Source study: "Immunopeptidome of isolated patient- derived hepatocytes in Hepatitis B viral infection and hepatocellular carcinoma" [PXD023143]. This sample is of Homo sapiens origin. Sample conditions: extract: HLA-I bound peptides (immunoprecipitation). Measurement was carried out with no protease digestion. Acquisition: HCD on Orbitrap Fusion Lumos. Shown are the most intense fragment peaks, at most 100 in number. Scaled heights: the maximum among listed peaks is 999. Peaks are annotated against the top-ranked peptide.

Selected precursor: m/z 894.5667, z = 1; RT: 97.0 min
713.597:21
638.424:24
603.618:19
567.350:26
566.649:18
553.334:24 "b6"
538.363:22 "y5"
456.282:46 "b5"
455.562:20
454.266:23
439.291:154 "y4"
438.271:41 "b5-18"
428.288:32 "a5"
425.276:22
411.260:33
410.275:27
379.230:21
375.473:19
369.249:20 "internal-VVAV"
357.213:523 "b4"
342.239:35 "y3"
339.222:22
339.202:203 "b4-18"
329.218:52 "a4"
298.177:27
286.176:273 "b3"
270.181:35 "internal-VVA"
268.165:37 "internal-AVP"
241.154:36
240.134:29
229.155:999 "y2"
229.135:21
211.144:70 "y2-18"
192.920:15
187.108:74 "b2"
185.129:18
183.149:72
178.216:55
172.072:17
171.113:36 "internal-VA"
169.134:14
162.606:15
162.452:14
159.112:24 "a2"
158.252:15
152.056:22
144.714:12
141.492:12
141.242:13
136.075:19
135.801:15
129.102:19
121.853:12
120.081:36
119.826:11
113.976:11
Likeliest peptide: SVVAVPLPL
How sure: 99%
Molecular formula: C43H75N9O11; Calculated mass: 893.5586 Da; Matched intensity: 77%; Cleavages seen: 6 of 8; From protein: Alpha-2-HS-glycoprotein (AHSG, P12763); Order not shown by the fragments: S1-V2, P8-L9